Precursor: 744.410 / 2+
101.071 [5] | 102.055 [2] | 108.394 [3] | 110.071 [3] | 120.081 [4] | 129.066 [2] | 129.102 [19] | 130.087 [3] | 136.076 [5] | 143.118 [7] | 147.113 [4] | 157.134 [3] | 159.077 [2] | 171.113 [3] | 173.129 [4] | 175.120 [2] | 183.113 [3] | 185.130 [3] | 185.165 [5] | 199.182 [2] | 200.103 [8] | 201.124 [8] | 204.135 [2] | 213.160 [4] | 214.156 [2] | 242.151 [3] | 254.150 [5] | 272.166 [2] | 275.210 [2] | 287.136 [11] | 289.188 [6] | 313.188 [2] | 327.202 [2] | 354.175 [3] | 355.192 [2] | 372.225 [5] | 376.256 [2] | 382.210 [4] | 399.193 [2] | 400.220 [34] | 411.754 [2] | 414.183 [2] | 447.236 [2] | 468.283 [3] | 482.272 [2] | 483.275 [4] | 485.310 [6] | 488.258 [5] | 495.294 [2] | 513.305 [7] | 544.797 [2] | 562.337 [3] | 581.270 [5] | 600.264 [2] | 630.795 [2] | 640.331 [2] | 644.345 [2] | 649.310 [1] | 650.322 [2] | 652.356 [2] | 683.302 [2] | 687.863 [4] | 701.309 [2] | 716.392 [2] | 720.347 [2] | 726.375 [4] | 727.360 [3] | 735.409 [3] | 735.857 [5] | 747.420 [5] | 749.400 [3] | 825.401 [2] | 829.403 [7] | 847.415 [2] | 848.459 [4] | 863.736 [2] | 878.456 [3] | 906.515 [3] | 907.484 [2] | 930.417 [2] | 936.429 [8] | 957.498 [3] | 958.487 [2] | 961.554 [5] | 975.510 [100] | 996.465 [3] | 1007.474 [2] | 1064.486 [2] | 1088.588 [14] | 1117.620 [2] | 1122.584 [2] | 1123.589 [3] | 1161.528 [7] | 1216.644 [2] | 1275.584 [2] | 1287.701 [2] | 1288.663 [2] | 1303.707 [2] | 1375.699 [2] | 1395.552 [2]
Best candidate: ISAQIPMGQWTKK, probability 99%
Chemical formula: C67H110N18O18S
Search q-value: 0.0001
Taxon: Methanococcus maripaludis
Neutral mass: 1486.805 Da
Residues the ladder does not order: G8-Q9
Peak identities:
101.071: imm. Q
129.102: y1-H2O
130.087: y1-NH3
147.113: y1
159.077: int. SA
173.129: a2
183.113: b2-H2O
200.103: int. AQ
201.124: b2
214.156: int. QI-CO
242.151: int. QI
254.150: b3-H2O
275.210: y2
287.136: int. SAQ
313.188: int. AQI
372.225: a4
376.256: y3
382.210: b4-H2O
400.220: b4
414.183: int. PMGQ
485.310: a5
488.258: y8(2+)
495.294: b5-H2O
513.305: b5
544.797: y9(2+)
562.337: y4
600.264: int. PMGQW
644.345: y11(2+)
687.863: y12(2+)
701.309: int. PMGQWT
735.409: precursor-H2O(2+)
747.420: y6
878.456: y7
957.498: y8-H2O
958.487: y8-NH3
975.510: y8
1088.588: y9
1216.644: y10
1287.701: y11

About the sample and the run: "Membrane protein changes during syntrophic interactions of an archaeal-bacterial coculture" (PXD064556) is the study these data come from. Species in the dataset: Nitratidesulfovibrio vulgaris str. Hildenborough and Methanococcus maripaludis S2. Stationary-phase cells pelleted, washed, sonicated in Tris; 100 µg protein reduced, alkylated and trypsin-digested by protein aggregation capture; peptides analysed by EASY nanoLC1000 with Orbitrap Exploris 480 MS/MS, label-free. Conditions of this sample: treatment: monoculture; material: whole cells; medium: CCMA medium, anaerobic, 37 °C; time: stationary phase. The protease here was trypsin. Instrument used: Orbitrap Exploris 480. Fragmentation used: HCD.